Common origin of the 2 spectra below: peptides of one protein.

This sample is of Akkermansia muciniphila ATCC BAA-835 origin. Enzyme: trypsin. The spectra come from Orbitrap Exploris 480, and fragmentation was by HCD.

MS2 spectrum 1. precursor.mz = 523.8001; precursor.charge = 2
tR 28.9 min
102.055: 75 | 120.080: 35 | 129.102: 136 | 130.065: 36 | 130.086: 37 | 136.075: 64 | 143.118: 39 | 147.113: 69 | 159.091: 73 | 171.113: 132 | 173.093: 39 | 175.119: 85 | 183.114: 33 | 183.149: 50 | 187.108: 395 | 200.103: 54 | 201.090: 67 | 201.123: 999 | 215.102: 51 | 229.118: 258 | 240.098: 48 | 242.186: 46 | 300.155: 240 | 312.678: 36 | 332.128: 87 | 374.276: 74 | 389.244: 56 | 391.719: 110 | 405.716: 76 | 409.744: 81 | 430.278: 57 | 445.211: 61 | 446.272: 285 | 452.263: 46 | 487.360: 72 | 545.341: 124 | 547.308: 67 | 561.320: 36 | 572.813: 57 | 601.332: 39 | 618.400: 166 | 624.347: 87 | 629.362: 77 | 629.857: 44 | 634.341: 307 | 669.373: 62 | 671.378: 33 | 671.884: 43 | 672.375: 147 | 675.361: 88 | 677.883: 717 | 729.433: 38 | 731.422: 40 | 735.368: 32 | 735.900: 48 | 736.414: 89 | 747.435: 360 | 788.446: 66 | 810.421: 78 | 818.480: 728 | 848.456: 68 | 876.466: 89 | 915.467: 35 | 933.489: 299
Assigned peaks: 147.113 (y1 +K); 374.276 (y3 +KV); 487.360 (y4 +L); 618.400 (y5 +M); 818.480 (y7 +AE); 409.744 (y7^2); 229.118 (b2 +DI); 300.155 (b3 +A); 129.102 (y1-H2O); 130.086 (y1-NH3); 729.433 (y6-H2O); 201.123 (a2); 332.128 (int(AEM)); 445.211 (int(IAEM)); 102.055 (imm E)
Shortlist:
1) DIAEMLKVK [0.99]

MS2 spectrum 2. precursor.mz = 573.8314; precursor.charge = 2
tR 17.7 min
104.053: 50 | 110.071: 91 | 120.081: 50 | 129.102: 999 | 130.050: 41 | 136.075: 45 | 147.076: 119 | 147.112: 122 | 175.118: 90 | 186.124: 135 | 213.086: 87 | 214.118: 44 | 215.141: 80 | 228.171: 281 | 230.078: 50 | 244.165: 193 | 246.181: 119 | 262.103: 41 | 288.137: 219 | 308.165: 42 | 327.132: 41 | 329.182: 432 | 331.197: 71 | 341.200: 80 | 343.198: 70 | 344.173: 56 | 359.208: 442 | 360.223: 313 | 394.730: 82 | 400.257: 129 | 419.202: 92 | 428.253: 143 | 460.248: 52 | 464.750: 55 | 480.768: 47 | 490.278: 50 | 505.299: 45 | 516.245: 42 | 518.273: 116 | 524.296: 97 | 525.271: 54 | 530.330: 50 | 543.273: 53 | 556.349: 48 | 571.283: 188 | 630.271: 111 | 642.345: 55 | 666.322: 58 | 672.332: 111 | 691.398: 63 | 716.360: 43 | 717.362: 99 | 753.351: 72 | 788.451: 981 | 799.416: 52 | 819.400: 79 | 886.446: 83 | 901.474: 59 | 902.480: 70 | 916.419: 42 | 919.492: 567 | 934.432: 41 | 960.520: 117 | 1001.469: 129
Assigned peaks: 147.112 (y1 +K); 246.181 (y2 +V); 505.299 (y5 +TSA); 691.398 (y7 +SV); 788.451 (y8 +P); 394.730 (y8^2); 919.492 (y9 +M); 460.248 (y9^2); 524.296 (y10^2 +K); 228.171 (b2 +VK); 359.208 (b3 +M); 901.474 (b9); 129.102 (y1-H2O); 341.200 (b3-H2O); 543.273 (int(PSVTSA)); 104.053 (imm M)
Shortlist:
1) VKMPSVTSAVK [0.99]
Probably co-isolated: DFRVPPSSDQ (2+, m/z 574.27): 147.076 (y1); 262.103 (y2); 419.202 (b3); 518.273 (b4); 630.271 (y6); 886.446 (b8); 1001.469 (b9)

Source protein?
Transcriptional regulator MntR (Amuc_0246, B2UME0).

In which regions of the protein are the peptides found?
DIAEMLKVK (29-37), VKMPSVTSAVK (36-46).

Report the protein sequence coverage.
Covered: 18 of 133 residues = 14%.